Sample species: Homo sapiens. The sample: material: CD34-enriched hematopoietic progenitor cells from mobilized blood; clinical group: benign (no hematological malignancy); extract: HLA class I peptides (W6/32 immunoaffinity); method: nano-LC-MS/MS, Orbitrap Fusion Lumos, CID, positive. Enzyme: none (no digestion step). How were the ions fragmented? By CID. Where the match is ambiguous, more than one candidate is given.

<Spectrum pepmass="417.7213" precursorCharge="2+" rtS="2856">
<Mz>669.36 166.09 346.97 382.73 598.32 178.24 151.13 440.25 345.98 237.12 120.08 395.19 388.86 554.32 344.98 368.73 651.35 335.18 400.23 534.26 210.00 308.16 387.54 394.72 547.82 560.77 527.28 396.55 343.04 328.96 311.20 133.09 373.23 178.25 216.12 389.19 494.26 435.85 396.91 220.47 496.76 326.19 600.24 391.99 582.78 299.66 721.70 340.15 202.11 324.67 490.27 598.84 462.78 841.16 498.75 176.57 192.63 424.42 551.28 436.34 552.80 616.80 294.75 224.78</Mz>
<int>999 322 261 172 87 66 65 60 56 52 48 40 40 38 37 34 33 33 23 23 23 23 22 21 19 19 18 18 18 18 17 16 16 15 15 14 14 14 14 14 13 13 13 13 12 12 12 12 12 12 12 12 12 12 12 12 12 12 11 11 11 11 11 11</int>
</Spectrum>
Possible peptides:
  VPGSVSAAF 0.99
Modified residues: none
Chemical formula: C38H59N9O12
Bonds covered: 5 of 8
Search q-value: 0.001
Source protein: Protein CutA (CUTA, O60888)
Protein positions: 64-72
Organism: Homo sapiens
Order taken from the database: V1-S4
Assigned peaks:
120.08: imm(F)
166.09: y_1
237.12: y_2
308.16: y_3
395.19: y_4
440.25: b_5
494.26: y_5
527.28: b_6
598.32: b_7
651.35: b_8-H2O
669.36: b_8